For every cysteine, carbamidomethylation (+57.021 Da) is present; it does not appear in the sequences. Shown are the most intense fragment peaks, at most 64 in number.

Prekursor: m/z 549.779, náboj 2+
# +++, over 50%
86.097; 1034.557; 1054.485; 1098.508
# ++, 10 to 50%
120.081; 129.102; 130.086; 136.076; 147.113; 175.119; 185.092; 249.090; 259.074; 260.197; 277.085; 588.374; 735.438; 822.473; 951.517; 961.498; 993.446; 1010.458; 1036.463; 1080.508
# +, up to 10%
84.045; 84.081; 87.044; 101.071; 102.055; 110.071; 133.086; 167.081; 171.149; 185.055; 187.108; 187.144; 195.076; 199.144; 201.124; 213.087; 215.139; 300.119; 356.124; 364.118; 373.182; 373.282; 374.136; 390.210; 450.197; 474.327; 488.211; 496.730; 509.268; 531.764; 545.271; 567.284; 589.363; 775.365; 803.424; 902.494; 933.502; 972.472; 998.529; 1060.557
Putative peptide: M(ox)ESFNTLLK, high, 99%
Modified residues: oxidation on M1
Elemental formula: C48H79N11O16S
Bond coverage: 8 of 8
Organism: Arabidopsis thaliana
Observed mass: 1097.543 Da
Fragment matches: 84.045 -> imm(E-H2O), 84.081 -> imm(K-NH3), 86.097 -> imm(L/I), 102.055 -> imm(E), 120.081 -> imm(F), 129.102 -> y1-H2O, 130.086 -> y1-NH3, 147.113 -> y1, 213.087 -> b2-CH4SO, 249.090 -> a2, 259.074 -> b2-H2O, 260.197 -> y2, 277.085 -> b2, 300.119 -> b3-CH4SO, 364.118 -> b3, 373.282 -> y3, 450.197 -> int SFNT, 474.327 -> y4, 588.374 -> y5, 735.438 -> y6, 775.365 -> b7-CH4SO, 822.473 -> y7, 933.502 -> y8-H2O, 951.517 -> y8

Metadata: The sample was prepared from Arabidopsis thaliana. Roots labeled with 150 µM biotin for 1 h; streptavidin bead enrichment of biotinylated proteins, SDS-PAGE in-gel trypsin digest, C18 StageTip cleanup; nanoLC-MS/MS on Q Exactive HF, DDA top10 HCD. Sample conditions: strain: Col-0; material: root; treatment: biotin 150 µM, 1 h; extract: streptavidin pull-down of biotinylated proteins. Digestion was done with trypsin. MS used: Q Exactive HF. These are deconvoluted peaks, so an ion of higher charge, the precursor included, can appear at its 1+ m/z.